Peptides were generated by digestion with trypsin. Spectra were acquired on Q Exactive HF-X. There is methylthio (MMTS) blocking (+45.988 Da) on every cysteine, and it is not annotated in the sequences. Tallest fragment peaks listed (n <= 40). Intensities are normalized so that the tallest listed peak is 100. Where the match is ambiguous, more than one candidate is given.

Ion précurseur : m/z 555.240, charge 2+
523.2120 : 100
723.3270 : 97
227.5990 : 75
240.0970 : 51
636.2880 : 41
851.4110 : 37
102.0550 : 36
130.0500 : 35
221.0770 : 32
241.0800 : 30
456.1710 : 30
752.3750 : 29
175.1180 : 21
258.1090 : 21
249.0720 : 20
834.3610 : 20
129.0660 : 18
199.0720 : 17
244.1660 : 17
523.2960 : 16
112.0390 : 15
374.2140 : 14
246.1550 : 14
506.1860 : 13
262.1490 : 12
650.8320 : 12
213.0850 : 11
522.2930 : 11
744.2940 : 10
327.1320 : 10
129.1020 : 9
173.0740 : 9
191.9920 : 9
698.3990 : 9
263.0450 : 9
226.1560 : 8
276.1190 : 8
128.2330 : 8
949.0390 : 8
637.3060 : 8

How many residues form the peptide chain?
Length: 9 residues.

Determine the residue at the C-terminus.
Arginine, i.e. R.

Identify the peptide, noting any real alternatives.
[Acetyl]-SEQSICQAR
Match confidence: 0.98

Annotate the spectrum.
a1 (102.0550); b1 (130.0500); y1 (175.1180); int. EQ-H2O (240.0970); b2-H2O (241.0800); y2 (246.1550); int. EQ (258.1090); y3 (374.2140); b4-H2O (456.1710); y4-NH3 (506.1860); y4 (523.2120); y5 (636.2880); y6 (723.3270); y7-NH3 (834.3610)